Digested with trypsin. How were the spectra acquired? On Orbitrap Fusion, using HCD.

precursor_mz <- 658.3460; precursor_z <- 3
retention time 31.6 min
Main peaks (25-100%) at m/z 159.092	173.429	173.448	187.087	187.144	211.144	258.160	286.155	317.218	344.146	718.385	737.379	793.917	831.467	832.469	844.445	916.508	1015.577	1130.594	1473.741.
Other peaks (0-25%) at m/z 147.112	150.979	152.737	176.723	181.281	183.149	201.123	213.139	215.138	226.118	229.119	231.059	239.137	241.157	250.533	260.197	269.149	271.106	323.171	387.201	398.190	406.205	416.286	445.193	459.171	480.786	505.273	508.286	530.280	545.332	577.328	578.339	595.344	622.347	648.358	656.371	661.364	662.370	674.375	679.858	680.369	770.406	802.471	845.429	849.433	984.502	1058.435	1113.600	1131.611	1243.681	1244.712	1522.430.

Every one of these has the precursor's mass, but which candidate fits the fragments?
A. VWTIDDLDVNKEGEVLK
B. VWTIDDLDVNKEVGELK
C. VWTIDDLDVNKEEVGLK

The answer is C.

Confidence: secure, 99%
Ion assignments: 147.112 [y1], 159.092 [immonium W], 187.144 [internal TI-CO], 201.123 [internal ID-CO], 215.138 [internal TI], 229.119 [internal ID], 231.059 [internal DD], 258.160 [a2], 260.197 [y2], 286.155 [b2], 317.218 [y3], 344.146 [internal IDD], 387.201 [b3], 416.286 [y4], 445.193 [internal TIDD], 459.171 [internal DDLD], 508.286 [y9^2], 545.332 [y5], 622.347 [y11^2], 656.371 [y6-H2O], 674.375 [y6], 679.858 [y12^2], 737.379 [y13^2], 793.917 [y14^2], 802.471 [y7], 844.445 [y15^2], 916.508 [y8], 1015.577 [y9], 1130.594 [y10], 1243.681 [y11], 1473.741 [y13]